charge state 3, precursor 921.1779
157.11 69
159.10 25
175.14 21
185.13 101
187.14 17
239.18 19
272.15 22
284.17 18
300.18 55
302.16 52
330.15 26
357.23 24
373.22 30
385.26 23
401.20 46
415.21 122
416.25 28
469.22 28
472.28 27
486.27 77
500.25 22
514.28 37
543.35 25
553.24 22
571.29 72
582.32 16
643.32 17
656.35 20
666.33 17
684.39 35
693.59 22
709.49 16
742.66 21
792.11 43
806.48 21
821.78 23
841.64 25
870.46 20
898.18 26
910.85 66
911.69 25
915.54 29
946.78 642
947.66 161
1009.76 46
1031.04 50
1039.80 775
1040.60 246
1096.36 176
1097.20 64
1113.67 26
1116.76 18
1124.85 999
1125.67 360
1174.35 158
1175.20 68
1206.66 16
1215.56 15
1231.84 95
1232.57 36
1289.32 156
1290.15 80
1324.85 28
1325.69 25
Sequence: LADDVGIWPLVVIRGDVHYVQIGAR
Match probability: 99%
Modified residues: none; Mass error: +1.6 ppm; Matched intensity: 66%; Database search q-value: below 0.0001; Precursor neutral mass: 2760.512 Da; Order taken from the database: I13-V17, V20-A24
Identified fragments: {"159.10": "immonium W", "175.14": "y1", "185.13": "b2", "272.15": "a3", "300.18": "b3", "415.21": "b4", "472.28": "y8²⁺", "514.28": "b5", "553.24": "b6-H2O", "571.29": "b6", "643.32": "y6", "684.39": "b7", "742.66": "y13²⁺", "792.11": "y14²⁺", "806.48": "y7", "841.64": "y15²⁺", "870.46": "b8", "898.18": "y16²⁺", "946.78": "y17²⁺", "1039.80": "y18²⁺", "1096.36": "y19²⁺", "1124.85": "y20²⁺", "1174.35": "y21²⁺", "1231.84": "y22²⁺", "1289.32": "y23²⁺", "1324.85": "y24²⁺"}

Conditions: Proteolysis: trypsin. Peptides were fragmented with HCD and the spectra were recorded on Orbitrap Fusion. Fragment m/z values are accurate only to about 0.5.